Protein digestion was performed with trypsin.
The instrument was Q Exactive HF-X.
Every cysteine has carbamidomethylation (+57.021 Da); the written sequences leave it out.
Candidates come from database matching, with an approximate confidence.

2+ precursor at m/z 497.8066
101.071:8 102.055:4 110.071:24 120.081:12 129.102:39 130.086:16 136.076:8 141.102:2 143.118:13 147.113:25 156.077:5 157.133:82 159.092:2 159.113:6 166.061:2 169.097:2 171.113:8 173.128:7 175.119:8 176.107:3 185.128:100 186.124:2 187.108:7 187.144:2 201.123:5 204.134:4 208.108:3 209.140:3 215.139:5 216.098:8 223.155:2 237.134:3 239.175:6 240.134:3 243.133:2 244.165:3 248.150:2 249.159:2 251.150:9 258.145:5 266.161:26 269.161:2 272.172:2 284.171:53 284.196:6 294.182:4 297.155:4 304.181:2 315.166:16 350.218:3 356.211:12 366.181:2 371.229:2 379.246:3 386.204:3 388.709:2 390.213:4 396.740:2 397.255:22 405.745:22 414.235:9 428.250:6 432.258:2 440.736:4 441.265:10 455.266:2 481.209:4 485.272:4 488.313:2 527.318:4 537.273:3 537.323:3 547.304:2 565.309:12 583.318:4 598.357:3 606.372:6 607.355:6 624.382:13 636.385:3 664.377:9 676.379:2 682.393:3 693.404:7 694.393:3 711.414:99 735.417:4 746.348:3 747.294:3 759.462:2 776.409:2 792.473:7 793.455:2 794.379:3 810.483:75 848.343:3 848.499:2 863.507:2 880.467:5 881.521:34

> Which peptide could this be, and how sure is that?
LAVSQVIHK [99%]

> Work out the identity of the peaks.
147.113 (y1); 284.171 (y2); 397.255 (y3); 624.382 (y5); 711.414 (y6); 356.211 (y6++); 810.483 (y7); 405.745 (y7++); 881.521 (y8); 441.265 (y8++); 185.128 (b2); 284.196 (b3); 371.229 (b4); 598.357 (b6); 848.499 (b8); 129.102 (y1-H2O); 130.086 (y1-NH3); 266.161 (y2-H2O); 379.246 (y3-H2O); 607.355 (y5-NH3); 304.181 (y5-NH3++); 693.404 (y6-H2O); 694.393 (y6-NH3); 792.473 (y7-H2O); 793.455 (y7-NH3); 396.740 (y7-H2O++); 863.507 (y8-H2O); 432.258 (y8-H2O++); 157.133 (a2); 143.118 (AV-CO internal); 159.113 (VS-CO internal); 169.097 (VS-H2O internal); 171.113 (AV internal); 187.108 (VS internal); 216.098 (SQ internal); 223.155 (IH-CO internal); 240.134 (AVS-H2O internal); 251.150 (IH internal); 258.145 (AVS internal); 297.155 (VSQ-H2O internal); 315.166 (VSQ internal); 350.218 (VIH internal); 386.204 (AVSQ internal); 414.235 (VSQV internal); 428.250 (SQVI internal); 101.071 (immonium Q); 110.071 (immonium H)

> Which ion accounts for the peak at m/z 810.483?
The peak at m/z 810.483 comes from y7, that is, the last 7 residues (VSQVIHK), charge 1+.

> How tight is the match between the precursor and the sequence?
The error is +1.5 ppm, given a calculated m/z of 497.8058.

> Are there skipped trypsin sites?
Missed sites: 0.